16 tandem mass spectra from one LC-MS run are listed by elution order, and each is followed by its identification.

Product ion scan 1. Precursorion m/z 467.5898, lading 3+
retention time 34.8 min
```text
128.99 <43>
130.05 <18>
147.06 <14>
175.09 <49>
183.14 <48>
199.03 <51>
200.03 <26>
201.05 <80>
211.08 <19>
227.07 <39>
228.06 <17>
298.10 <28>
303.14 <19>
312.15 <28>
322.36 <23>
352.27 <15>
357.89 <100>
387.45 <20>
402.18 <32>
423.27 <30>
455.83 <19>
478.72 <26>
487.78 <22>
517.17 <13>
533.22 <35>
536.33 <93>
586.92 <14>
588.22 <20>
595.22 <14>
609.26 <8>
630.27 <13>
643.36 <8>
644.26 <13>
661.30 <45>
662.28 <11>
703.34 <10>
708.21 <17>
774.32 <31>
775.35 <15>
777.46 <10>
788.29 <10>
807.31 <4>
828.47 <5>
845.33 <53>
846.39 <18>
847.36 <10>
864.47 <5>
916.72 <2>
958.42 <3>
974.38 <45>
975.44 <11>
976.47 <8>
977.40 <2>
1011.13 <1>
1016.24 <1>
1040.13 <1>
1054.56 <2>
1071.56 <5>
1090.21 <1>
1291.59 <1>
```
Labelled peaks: y1 at 175.09, y2 at 303.14, y3 at 402.18, y4 at 533.22, y5 at 661.30, y6 at 774.32, y6++ at 387.45, y7 at 845.33, y7++ at 423.27, y8 at 974.38, y8++ at 487.78, y9 at 1071.56, y9++ at 536.33, y9+++ at 357.89, y10++ at 586.92, y5-H2O at 643.36, y5-NH3 at 644.26, y7-NH3 at 828.47, y8-H2O++ at 478.72, b2-H2O at 211.08, b3-H2O at 312.15, a2 at 201.05, y5 M+1 at 662.28, y6 M+1 at 775.35, y7 M+1 at 846.39, y8 M+1 at 975.44
Assignment: EVTPEALQMVKR (99%)
Elemental formula: C60H105N17O19S; Share of listed intensity explained: 62%

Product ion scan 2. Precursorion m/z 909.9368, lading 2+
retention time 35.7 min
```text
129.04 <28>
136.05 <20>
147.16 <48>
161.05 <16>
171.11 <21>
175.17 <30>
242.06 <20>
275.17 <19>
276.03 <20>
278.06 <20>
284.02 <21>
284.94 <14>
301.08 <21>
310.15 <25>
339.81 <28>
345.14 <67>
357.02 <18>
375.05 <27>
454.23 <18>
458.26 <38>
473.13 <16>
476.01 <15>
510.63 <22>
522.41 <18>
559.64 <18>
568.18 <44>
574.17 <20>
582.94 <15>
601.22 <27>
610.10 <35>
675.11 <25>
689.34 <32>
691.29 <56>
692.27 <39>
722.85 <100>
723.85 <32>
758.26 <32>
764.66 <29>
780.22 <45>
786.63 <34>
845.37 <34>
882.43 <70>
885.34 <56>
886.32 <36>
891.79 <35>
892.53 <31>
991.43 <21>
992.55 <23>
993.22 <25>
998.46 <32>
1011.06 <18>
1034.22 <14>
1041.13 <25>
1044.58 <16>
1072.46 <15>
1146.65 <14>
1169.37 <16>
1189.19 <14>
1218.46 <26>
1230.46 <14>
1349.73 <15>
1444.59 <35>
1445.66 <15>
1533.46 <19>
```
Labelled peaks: y1 at 147.16, y2 at 310.15, y6 at 691.29, y8 at 885.34, y9 at 998.46, y11 at 1218.46, y11++ at 610.10, y13 at 1444.59, y13++ at 722.85, y14++ at 780.22, b4 at 375.05, b6 at 601.22, b10 at 991.43, y1-H2O at 129.04, b2-H2O at 171.11, b3-H2O at 242.06, b4-H2O at 357.02, b5-H2O at 454.23, a2 at 161.05, immonium Y at 136.05, y8 M+1 at 886.32, y13 M+1 at 1445.66
Assignment: STADPEGYLGHPVNAYK (99%)
Elemental formula: C81H119N21O27; Share of listed intensity explained: 40%

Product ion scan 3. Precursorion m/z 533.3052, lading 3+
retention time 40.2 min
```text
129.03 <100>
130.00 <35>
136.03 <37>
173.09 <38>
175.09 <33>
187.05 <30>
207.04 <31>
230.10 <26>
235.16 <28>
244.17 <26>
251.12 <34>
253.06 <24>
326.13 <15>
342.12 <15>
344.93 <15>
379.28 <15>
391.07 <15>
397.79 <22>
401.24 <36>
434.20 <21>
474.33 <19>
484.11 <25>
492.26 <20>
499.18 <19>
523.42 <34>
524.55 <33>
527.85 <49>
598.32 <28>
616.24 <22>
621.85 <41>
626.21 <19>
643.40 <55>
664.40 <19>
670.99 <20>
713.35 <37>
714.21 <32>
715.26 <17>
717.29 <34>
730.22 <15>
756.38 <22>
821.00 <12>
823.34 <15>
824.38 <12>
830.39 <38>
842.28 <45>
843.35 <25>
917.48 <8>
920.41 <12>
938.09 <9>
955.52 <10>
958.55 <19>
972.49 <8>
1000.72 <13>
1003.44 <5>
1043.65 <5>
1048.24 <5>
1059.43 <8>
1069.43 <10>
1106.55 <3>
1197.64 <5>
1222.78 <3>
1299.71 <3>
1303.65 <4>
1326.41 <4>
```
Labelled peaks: y1 at 175.09, y3 at 401.24, y5 at 643.40, y6 at 756.38, b5 at 598.32, b6 at 713.35, b7 at 842.28, b8 at 955.52, b9 at 1069.43, b10 at 1197.64, y6+++ or b2-NH3 at 253.06, y8-NH3++ or y8-H2O++ at 492.26, b7 M+1 at 843.35
Assignment: IRDVNDEINKLIR (99%)
Elemental formula: C68H120N22O22; Share of listed intensity explained: 24%

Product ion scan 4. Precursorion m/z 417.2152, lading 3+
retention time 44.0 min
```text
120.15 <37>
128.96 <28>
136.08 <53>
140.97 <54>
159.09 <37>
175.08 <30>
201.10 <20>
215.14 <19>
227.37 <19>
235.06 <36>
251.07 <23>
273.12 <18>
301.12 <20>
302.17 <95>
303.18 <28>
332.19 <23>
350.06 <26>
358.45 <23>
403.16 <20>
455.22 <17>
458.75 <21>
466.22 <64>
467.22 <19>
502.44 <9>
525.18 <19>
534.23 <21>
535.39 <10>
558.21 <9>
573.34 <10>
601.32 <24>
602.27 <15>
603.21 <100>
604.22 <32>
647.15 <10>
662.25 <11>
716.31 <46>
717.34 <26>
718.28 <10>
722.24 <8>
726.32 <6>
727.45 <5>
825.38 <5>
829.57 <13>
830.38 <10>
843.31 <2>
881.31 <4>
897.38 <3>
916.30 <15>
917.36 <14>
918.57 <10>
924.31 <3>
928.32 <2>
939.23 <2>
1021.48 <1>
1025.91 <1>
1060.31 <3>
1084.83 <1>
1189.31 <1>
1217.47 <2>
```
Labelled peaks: y1 at 175.08, y3 at 303.18, y4 at 466.22, y5 at 603.21, y5++ at 302.17, y6 at 716.31, y7 at 829.57, y8++ at 458.75, b5 at 534.23, y2-NH3 at 215.14, b4-H2O at 403.16, a2 at 159.09, immonium F at 120.15, immonium Y at 136.08, y4 M+1 at 467.22, y5 M+1 at 604.22, y6 M+1 at 717.34
Assignment: ADFSIIHYAGR (99%)
Elemental formula: C57H84N16O16; Share of listed intensity explained: 55%

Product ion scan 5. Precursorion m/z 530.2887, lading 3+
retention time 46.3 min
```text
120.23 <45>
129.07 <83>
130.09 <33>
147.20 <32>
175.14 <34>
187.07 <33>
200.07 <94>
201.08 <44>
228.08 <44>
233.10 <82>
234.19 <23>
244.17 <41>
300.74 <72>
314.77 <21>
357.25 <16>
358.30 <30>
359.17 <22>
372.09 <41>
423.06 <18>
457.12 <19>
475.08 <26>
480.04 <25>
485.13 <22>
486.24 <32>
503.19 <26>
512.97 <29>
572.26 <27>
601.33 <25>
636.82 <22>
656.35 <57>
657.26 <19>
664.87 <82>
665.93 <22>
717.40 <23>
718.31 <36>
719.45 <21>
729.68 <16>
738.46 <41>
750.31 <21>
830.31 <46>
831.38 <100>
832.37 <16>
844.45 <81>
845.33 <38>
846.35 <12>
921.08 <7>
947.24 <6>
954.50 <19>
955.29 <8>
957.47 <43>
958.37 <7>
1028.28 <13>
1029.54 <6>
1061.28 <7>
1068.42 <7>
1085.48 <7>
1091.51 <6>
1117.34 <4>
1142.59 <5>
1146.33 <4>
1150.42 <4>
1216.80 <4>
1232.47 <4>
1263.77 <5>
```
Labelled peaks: y1 at 147.20, y2 at 244.17, y3 at 358.30, y4 at 486.24, y6 at 656.35, y8 at 844.45, y8++ at 423.06, y9 at 957.47, y11 at 1142.59, y11++ at 572.26, y12++ at 636.82, y13++ at 664.87, y14++ at 738.46, b10++ at 503.19, y1-H2O at 129.07, b11-H2O at 1085.48, a2 at 233.10, a7 at 717.40, immonium F at 120.23, y6 M+1 at 657.26, y8 M+1 at 845.33, y9 M+1 at 958.37
Assignment: LFGENALGMAVKNPK (99%)
Elemental formula: C71H117N19O20S; Share of listed intensity explained: 45%

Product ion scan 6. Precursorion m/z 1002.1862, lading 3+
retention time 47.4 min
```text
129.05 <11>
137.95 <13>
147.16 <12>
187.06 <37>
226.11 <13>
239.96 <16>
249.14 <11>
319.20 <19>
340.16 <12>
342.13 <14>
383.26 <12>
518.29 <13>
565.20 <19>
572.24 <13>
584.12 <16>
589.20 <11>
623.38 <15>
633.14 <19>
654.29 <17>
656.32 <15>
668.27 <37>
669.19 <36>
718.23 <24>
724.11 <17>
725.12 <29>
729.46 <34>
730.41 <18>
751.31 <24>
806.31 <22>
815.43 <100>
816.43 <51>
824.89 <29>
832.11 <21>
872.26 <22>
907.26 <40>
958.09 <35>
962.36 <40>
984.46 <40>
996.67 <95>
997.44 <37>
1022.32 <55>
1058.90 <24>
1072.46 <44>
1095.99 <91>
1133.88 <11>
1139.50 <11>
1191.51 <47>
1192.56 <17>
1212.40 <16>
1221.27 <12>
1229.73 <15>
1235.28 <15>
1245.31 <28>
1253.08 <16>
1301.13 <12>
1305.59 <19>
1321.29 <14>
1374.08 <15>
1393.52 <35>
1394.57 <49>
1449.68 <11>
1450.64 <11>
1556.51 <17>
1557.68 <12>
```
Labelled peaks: y3 at 319.20, y5 at 518.29, y7 at 718.23, y8 at 815.43, y9 at 962.36, y11 at 1191.51, y13 at 1393.52, y14 at 1556.51, y25++ at 1374.08, b13++ at 668.27, b15++ at 806.31, b17++ at 907.26, b18++ at 958.09, b19++ at 1022.32, b20++ at 1095.99, b26++ at 1394.57, y1-H2O at 129.05, y10-H2O at 1072.46, b3-H2O at 239.96, b6-H2O at 584.12, a10 at 984.46, y8 M+1 at 816.43, y11 M+1 at 1192.56, y14 M+1 at 1557.68
Assignment: ASVSTRKPQGPPEIYSDTQFPSLQATAK (99%)
Elemental formula: C132H210N36O44; Share of listed intensity explained: 51%

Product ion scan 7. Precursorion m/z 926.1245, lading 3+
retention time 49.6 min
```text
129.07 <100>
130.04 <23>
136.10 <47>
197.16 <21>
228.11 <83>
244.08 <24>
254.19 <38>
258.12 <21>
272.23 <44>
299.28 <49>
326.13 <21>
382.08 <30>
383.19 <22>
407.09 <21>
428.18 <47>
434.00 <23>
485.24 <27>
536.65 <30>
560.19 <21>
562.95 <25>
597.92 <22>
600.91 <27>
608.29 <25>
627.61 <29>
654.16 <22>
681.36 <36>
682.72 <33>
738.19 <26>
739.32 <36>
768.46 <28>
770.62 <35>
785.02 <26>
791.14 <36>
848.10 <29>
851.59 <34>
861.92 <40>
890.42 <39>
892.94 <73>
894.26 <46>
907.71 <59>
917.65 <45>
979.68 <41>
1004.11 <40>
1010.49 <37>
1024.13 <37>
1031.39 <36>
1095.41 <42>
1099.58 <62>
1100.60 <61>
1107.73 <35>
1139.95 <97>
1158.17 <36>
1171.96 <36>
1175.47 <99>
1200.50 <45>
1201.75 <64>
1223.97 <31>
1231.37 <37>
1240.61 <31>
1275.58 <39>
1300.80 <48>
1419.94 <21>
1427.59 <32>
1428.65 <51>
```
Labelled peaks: y9 at 1099.58, y10 at 1200.50, y12 at 1427.59, y20++ at 1139.95, y21++ at 1175.47, y23++ at 1275.58, b3 at 228.11, b4 at 299.28, b5 at 428.18, b15++ at 739.32, a2 at 129.07, y14-H2O+++ or y14-NH3+++ at 562.95, y10++ or y15-H2O+++ at 600.91, immonium Y at 136.10
Assignment: GVAAEAGSGQMNYIQVTPQEKEAIER (90%)
Elemental formula: C117H190N34O42S; Share of listed intensity explained: 31%

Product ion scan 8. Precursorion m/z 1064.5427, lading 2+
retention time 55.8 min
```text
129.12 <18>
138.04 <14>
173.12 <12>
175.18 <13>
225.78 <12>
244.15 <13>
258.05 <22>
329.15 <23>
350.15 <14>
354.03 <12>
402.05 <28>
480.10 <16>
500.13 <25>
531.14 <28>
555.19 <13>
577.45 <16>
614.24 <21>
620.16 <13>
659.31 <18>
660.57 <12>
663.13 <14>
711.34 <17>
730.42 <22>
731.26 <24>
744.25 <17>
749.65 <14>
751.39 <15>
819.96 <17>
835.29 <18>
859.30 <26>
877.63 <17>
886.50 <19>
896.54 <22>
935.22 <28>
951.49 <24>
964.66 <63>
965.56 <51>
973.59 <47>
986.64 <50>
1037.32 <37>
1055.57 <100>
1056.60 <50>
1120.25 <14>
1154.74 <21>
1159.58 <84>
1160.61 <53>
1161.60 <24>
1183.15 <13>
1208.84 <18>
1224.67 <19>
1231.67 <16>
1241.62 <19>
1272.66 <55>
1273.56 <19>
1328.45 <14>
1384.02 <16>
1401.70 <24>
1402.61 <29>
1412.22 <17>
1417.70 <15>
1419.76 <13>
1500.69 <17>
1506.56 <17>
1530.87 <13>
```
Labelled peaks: y1 at 175.18, y3 at 402.05, y4 at 531.14, y5 at 659.31, y6 at 730.42, y7 at 859.30, y8 at 973.59, y9 at 1159.58, y10 at 1272.66, y11 at 1401.70, y14++ at 886.50, y16++ at 964.66, b3 at 258.05, b9-H2O at 951.49, a2 at 173.12, a4 at 329.15, parent-H2O++ at 1055.57, y9 M+1 at 1160.61, y10 M+1 at 1273.56
Assignment: SIGVNQQEIWNEAKENIR (99%)
Elemental formula: C91H146N28O31; Share of listed intensity explained: 43%

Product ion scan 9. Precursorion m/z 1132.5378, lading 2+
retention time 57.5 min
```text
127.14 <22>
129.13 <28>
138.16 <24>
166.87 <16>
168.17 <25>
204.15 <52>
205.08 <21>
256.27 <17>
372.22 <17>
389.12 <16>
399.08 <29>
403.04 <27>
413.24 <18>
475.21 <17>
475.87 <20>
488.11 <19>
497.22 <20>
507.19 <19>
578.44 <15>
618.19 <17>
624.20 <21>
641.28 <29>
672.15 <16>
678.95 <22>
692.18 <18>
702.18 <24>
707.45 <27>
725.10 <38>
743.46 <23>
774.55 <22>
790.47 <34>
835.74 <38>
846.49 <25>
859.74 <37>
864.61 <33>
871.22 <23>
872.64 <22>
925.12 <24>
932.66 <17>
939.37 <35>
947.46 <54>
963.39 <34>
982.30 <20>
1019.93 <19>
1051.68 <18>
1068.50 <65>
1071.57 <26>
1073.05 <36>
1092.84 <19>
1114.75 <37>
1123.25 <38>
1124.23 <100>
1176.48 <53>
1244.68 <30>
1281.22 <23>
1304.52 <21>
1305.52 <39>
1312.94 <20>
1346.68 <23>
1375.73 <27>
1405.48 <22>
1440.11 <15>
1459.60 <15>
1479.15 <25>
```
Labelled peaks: y4 at 475.21, y7 at 859.74, y11 at 1304.52, y12 at 1375.73, y19++ at 1068.50, b3 at 372.22, b13 at 1405.48, y1-H2O at 129.13, b6-H2O at 641.28, b8-H2O at 871.22, b10-H2O at 1071.57, parent-H2O++ at 1123.25
Assignment: ELEDATETAEAMNREVNTLK (90%)
Elemental formula: C92H154N26O38S; Share of listed intensity explained: 20%

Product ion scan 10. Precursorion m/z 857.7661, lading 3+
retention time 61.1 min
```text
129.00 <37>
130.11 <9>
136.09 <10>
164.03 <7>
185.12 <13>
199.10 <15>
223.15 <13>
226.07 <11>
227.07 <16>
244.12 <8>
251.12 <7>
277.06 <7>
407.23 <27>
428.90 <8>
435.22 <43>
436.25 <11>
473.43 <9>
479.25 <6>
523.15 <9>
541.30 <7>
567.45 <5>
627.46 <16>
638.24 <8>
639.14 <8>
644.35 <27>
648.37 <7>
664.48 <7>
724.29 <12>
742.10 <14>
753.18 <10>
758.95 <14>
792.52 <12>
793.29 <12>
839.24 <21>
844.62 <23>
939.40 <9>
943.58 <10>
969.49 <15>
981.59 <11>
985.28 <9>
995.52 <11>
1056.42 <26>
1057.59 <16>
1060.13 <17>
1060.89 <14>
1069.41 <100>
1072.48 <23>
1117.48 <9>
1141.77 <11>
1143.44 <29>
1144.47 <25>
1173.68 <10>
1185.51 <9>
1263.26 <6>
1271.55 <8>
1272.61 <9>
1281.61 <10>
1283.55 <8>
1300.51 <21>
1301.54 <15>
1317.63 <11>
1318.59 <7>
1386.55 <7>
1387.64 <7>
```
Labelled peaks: y5 at 644.35, y7++ at 428.90, y8 at 969.49, y9 at 1056.42, y10 at 1143.44, y11 at 1271.55, y12 at 1386.55, y18++ at 1069.41, b2 at 185.12, b4 at 435.22, b8++ at 479.25, b9 at 1072.48, b10 at 1185.51, b11 at 1300.51, b19+++ at 724.29, y11-H2O++ at 627.46, y18-H2O++ at 1060.13, a4 at 407.23, b8-H2O or y16++ at 939.40, immonium Y at 136.09, b4 M+1 at 436.25, y9 M+1 at 1057.59, y10 M+1 at 1144.47, b11 M+1 at 1301.54, y12 M+1 at 1387.64
Assignment: ALLHPYFDDLDKSSLPDNQIRN (99%)
Elemental formula: C114H175N31O37; Share of listed intensity explained: 54%

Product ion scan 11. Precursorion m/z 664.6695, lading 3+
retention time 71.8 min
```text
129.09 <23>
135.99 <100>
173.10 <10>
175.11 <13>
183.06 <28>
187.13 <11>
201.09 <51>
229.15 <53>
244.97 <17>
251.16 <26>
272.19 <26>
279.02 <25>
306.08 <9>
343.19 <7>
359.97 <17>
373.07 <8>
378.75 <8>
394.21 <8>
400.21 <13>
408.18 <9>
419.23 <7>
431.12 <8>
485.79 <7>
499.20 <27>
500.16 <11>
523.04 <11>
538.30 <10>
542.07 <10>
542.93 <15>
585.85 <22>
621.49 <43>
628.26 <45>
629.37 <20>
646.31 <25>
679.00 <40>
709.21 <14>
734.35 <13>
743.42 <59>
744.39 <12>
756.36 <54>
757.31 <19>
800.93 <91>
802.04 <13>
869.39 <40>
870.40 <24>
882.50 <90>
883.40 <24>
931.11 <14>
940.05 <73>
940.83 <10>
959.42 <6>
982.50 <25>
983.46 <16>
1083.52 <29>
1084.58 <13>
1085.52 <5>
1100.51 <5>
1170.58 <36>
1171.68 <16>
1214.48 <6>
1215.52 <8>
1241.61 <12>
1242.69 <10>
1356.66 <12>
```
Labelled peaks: y1 at 175.11, y2 at 272.19, y3 at 400.21, y4 at 499.20, y5 at 628.26, y6 at 756.36, y6++ at 378.75, y7 at 869.39, y8 at 982.50, y9 at 1083.52, y9++ at 542.07, y10 at 1170.58, y10++ at 585.85, y11 at 1241.61, y11++ at 621.49, y12 at 1356.66, y12++ at 679.00, y13++ at 743.42, y14++ at 800.93, y15++ at 882.50, y16++ at 940.05, b2 at 229.15, y13-H2O++ at 734.35, a2 at 201.09, immonium Y at 135.99, y4 M+1 at 500.16, y5 M+1 at 629.37, y6 M+1 at 757.31, y7 M+1 at 870.40, y8 M+1 at 983.46, y9 M+1 at 1084.58, y10 M+1 at 1171.68, y11 M+1 at 1242.69
Assignment: LDYDEDASTLLKEVQPR (99%)
Elemental formula: C86H138N22O32; Share of listed intensity explained: 74%

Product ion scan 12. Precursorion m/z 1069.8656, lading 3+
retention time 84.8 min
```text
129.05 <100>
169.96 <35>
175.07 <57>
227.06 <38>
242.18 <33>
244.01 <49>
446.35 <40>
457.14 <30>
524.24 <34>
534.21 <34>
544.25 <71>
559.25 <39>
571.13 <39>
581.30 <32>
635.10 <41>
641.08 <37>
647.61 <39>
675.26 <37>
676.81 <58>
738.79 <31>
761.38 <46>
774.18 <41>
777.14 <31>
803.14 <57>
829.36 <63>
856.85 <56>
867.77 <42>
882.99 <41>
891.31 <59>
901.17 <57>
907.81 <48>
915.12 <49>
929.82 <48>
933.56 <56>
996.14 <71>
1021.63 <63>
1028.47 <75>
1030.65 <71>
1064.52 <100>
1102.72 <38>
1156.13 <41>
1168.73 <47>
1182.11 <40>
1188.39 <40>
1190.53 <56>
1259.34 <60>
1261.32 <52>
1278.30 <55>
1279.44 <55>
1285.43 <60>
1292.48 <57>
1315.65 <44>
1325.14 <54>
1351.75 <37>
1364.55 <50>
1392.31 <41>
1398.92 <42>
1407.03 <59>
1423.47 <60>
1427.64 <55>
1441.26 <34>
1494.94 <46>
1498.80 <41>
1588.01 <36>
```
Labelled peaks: y7 at 829.36, y9 at 1030.65, y14 at 1427.64, y15 at 1498.80, y18++ at 901.17, y24++ at 1261.32, y25++ at 1325.14, b5 at 559.25, b9 at 1028.47, b13++ at 761.38, b16++ at 891.31, b23++ at 1190.53, b27++ at 1423.47, y1-H2O at 129.05, a2 at 175.07
Assignment: MAQDLKEVIEHLNTSAGPGDASNPLQQICK (90%)
Elemental formula: C135H223N39O47S2; Share of listed intensity explained: 28%

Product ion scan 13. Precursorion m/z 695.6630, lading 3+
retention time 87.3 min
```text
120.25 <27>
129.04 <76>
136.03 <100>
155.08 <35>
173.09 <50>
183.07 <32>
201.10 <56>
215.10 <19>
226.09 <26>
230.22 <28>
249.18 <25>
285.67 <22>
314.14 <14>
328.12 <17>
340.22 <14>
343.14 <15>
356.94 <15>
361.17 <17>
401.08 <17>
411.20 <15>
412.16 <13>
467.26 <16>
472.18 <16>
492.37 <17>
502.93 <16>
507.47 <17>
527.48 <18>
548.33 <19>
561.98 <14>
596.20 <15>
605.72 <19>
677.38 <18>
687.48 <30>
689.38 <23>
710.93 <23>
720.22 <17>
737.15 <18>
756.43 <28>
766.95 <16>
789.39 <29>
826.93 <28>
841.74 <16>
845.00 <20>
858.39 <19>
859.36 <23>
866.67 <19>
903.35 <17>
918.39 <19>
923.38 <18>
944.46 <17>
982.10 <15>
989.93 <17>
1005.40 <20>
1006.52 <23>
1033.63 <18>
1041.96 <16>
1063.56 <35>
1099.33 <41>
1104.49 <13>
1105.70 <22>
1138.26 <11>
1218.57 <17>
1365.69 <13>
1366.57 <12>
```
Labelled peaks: y3 at 411.20, y4 at 548.33, y6 at 858.39, y7 at 1005.40, y8 at 1104.49, y9 at 1218.57, y10 at 1365.69, b2 at 201.10, b6 at 720.22, b11++ at 687.48, y1-H2O at 129.04, b2-H2O at 183.07, a2 at 173.09, immonium F at 120.25, immonium Y at 136.03, y10 M+1 at 1366.57
Assignment: AEYLDQFNVFFYHYTK (98%)
Elemental formula: C102H133N21O27; Share of listed intensity explained: 35%

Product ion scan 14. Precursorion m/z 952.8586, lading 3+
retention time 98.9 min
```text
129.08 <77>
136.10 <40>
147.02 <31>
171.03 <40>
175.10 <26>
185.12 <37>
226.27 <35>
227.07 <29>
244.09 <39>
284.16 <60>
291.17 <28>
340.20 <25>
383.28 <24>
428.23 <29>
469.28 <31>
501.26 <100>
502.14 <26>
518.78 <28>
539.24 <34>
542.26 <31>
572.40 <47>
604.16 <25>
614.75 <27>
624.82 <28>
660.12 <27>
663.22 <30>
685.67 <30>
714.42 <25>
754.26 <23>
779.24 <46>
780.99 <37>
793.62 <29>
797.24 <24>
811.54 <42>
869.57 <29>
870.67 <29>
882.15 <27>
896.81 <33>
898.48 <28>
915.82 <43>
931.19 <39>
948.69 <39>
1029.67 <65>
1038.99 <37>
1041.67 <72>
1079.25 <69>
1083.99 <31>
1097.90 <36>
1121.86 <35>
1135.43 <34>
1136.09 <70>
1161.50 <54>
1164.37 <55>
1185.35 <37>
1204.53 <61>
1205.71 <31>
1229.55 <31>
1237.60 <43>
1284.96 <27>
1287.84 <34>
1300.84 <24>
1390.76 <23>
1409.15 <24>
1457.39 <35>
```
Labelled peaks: y1 at 147.02, y3 at 291.17, y5 at 501.26, y6 at 572.40, y7 at 685.67, y9 at 869.57, y13++ at 663.22, y16++ at 811.54, y22++ at 1164.37, y23++ at 1237.60, b2 at 171.03, b3 at 284.16, b4 at 383.28, y1-H2O at 129.08, y15-H2O++ or y15-NH3++ at 754.26, immonium Y at 136.10, y5 M+1 at 502.14
Assignment: GILVM[Oxidation]ASQYQQPAEKDLVAILAPLSGK (99%)
Elemental formula: C128H214N32O39S; Share of listed intensity explained: 30%

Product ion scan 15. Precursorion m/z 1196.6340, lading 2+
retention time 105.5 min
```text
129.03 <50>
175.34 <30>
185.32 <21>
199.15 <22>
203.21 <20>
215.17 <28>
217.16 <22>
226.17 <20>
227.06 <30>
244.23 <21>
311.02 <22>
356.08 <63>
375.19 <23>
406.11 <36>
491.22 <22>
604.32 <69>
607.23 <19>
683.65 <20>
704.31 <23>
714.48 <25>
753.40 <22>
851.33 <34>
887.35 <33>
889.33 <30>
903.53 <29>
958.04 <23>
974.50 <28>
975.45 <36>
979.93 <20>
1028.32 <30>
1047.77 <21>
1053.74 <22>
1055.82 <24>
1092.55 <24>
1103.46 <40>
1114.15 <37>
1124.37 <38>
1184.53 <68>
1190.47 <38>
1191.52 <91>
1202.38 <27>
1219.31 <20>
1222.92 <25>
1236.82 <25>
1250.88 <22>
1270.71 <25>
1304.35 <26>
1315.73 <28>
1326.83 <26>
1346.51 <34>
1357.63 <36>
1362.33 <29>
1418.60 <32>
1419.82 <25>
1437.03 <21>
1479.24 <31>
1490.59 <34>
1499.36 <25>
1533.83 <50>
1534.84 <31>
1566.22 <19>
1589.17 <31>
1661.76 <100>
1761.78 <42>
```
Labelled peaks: y3 at 375.19, y5 at 604.32, y8 at 903.53, y10 at 1103.46, y11 at 1190.47, y13 at 1418.60, y14 at 1533.83, y15 at 1661.76, b2 at 227.06, b3 at 356.08, b10 at 1202.38, b10-H2O at 1184.53, a2 at 199.15, a4 at 491.22, y9 or b8 at 974.50, y14 M+1 at 1534.84
Assignment: IIEYLVQDDLSEASLVTQSLR (99%)
Elemental formula: C105H174N26O37; Share of listed intensity explained: 33%

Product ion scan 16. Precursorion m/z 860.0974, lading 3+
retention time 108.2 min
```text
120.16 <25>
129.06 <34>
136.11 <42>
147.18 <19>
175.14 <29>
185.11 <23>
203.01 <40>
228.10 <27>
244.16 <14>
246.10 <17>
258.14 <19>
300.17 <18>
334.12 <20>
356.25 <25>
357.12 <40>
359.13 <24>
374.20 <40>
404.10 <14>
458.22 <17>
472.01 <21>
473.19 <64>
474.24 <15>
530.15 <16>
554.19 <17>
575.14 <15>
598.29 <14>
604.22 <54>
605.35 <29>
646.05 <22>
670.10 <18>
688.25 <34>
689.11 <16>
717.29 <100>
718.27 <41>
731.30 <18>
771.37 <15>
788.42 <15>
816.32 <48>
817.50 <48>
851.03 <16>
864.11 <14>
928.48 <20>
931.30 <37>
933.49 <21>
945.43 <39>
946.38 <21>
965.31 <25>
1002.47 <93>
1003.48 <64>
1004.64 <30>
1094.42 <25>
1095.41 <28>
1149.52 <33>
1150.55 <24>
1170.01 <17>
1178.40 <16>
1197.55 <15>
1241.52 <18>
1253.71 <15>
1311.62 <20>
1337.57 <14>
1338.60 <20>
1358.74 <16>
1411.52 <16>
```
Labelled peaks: y2 at 246.10, y3 at 374.20, y4 at 473.19, y5 at 604.22, y6 at 717.29, y6++ at 359.13, y8 at 945.43, y9 at 1002.47, y10 at 1149.52, y12 at 1337.57, b2 at 203.01, b5 at 575.14, b6 at 688.25, b9 at 1094.42, b10 at 1241.52, y1-H2O at 129.06, y2-H2O at 228.10, y3-NH3 at 357.12, y8-NH3 at 928.48, b6-H2O at 670.10, b12-H2O at 1411.52, b7 or y7 at 816.32, b8 or b16++ at 931.30, immonium Y at 136.11, y4 M+1 at 474.24, y5 M+1 at 605.35, b6 M+1 at 689.11, y6 M+1 at 718.27, y8 M+1 at 946.38, y9 M+1 at 1003.48, y10 M+1 at 1150.55
Assignment: TTEQDLKDYFSTFGEVIMVQVK (99%)
Elemental formula: C116H180N26O38S; Share of listed intensity explained: 63%

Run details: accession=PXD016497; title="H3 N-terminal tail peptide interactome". Sample from Xenopus laevis. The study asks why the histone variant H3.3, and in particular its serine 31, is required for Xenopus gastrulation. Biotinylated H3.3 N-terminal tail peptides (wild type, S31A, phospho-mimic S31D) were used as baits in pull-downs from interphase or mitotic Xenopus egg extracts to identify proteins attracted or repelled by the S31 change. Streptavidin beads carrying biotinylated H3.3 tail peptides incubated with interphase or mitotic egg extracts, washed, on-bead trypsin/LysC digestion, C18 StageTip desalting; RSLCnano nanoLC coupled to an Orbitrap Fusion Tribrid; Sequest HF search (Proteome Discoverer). Experimental condition: material: egg extract; extract: biotinylated H3.3 N-terminal tail peptide pull-down, streptavidin beads. Enzyme used for proteolysis: trypsin. Fragmentation method: HCD. MS2 resolution: low (0.5 m/z tolerance).